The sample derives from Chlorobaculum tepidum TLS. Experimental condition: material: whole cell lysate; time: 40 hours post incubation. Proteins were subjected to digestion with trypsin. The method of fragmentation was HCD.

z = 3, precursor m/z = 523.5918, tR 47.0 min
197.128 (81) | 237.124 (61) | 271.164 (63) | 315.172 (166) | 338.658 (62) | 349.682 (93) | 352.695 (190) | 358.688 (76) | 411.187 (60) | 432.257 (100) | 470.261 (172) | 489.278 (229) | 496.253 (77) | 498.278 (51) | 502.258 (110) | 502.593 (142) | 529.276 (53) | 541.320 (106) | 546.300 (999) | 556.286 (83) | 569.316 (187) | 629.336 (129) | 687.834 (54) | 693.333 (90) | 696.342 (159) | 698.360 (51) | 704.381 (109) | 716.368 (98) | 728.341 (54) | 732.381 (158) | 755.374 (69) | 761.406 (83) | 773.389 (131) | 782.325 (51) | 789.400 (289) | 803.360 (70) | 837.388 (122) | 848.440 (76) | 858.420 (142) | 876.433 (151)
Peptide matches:
1. INRNAYGSM[+15.9949]GGGSLR [99%]
Mods: oxidation on M9
Molecular formula: C63H105N23O22S
Mass error: +0.7 ppm
Explained intensity: 73%
Backbone bonds with an ion: 9 of 14
Protein match: Bacteriochlorophyll c-binding protein (csmA, P0A314)
Residues: 43-57
Organism: Chlorobaculum tepidum
Observed mass: 1567.754 Da
Order taken from the database: N2-N4, G12-R15
Identified fragments: y7-NH3²⁺ = 338.66, y4 = 432.26, y5 = 489.28, b4 = 498.28, parent-CH4SO³⁺ = 502.26, parent-CH4SO³⁺ iso1 = 502.59, y6-NH3 = 529.28, a5 = 541.32, y6 = 546.30, b5 = 569.32, y7-CH4SO = 629.34, y7 = 693.33, y14-CH4SO²⁺ = 696.34, a6 = 704.38, y8-CH4SO = 716.37, y14²⁺ = 728.34, b6 = 732.38, a7 = 761.41, y9-CH4SO = 773.39, b7 = 789.40, y9 = 837.39, a8 = 848.44, b8-H2O = 858.42, b8 = 876.43